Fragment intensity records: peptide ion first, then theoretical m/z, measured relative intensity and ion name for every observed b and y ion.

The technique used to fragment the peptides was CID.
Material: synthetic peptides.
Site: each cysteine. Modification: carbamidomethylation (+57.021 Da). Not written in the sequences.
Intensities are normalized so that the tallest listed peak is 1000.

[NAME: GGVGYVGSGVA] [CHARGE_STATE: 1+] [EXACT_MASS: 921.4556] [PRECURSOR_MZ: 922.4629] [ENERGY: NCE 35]
ProductMz	norm. int.	assignment
390.1983	20	y5
434.2034	40	b5
489.2667	90	y6
533.2719	130	b6
590.2933	40	b7
652.3301	40	y7
677.3253	60	b8
709.3515	50	y8
734.3468	180	b9
808.4199	20	y9
833.4152	1000	b10
865.4414	20	y10

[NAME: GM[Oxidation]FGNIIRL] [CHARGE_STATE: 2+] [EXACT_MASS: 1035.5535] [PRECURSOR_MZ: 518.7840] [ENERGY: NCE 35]
ProductMz	norm. int.	assignment
205.0641	210	b2
257.6892	10	y4 2+
288.2030	570	y2
343.2214	20	y6 2+
352.1326	140	b3
401.2871	670	y3
409.1540	60	b4
416.7556	80	y7 2+
453.2367	770	b8 2+
490.2733	1000	y8 2+
514.3712	70	y4
628.4141	130	y5
636.2810	260	b6
685.4355	510	y6
749.3651	190	b7
832.5040	860	y7
905.4662	40	b8

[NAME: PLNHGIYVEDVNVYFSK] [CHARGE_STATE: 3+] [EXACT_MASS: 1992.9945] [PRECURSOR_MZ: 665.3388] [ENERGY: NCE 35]
ProductMz	norm. int.	assignment
234.1448	160	y2
260.1373	20	b5 2+
316.6794	30	b6 2+
322.1761	20	y5 2+
379.1976	30	y6 2+
381.2133	230	y3
398.2110	260	b7 2+
428.7318	260	y7 2+
447.7452	320	b8 2+
462.2459	90	b4
486.2453	60	y8 2+
512.2665	480	b9 2+
519.2674	40	b5
544.2766	680	y4
550.7666	40	y9 2+
569.7800	670	b10 2+
600.3008	170	y10 2+
619.3142	320	b11 2+
632.3515	250	b6
643.3450	290	y5
676.3357	260	b12 2+
681.8325	20	y11 2+
725.8699	570	b13 2+
738.3745	20	y12 2+
757.3879	1000	y6
766.8852	30	y13 2+
795.4148	310	b7
807.4016	250	b14 2+
835.4147	40	y14 2+
856.4564	270	y7
880.9358	180	b15 2+
892.4361	40	y15 2+
894.4832	260	b8
924.4518	90	b16 2+
948.9781	30	y16 2+
971.4833	440	y8
1023.5258	120	b9
1100.5259	370	y9
1138.5527	80	b10
1199.5942	60	y10
1237.6212	40	b11

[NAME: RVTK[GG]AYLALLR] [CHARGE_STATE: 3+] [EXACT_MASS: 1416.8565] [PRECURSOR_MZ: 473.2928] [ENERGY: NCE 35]
ProductMz	norm. int.	assignment
175.1190	160	y1
256.1768	80	b2
288.2030	170	y2
293.2078	130	y5 2+
300.1848	50	b4 2+
335.7034	280	b5 2+
357.2245	230	b3
374.7394	170	y6 2+
401.2871	520	y3
410.2580	30	y7 2+
417.2350	760	b6 2+
509.2956	340	b8 2+
531.3269	20	y8 2+
565.8376	240	b9 2+
581.8508	20	y9 2+
585.4083	1000	y5
599.3624	150	b4
622.3797	70	b10 2+
670.3995	230	b5
748.4716	310	y6
819.5087	60	y7
833.4628	100	b6

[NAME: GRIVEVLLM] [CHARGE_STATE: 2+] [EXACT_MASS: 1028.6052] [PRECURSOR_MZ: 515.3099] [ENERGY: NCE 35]
ProductMz	norm. int.	assignment
150.0583	50	y1
263.1424	230	y2
376.2264	90	y3
384.2423	120	b7 2+
426.2823	120	b4
440.7844	1000	b8 2+
475.2949	70	y4
486.7992	340	y8 2+
555.3250	40	b5
604.3375	30	y5
654.3933	140	b6
767.4774	370	b7
816.4899	10	y7
880.5615	320	b8

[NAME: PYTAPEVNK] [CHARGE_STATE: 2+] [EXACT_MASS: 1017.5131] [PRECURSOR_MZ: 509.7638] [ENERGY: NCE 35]
ProductMz	norm. int.	assignment
261.1234	271	b2
360.2242	34	y3
362.1711	136	b3
433.2082	102	b4
586.3195	373	y5
657.3566	203	y6
659.3035	34	b6
758.3719	1000	b7
872.4149	17	b8
921.4677	119	y8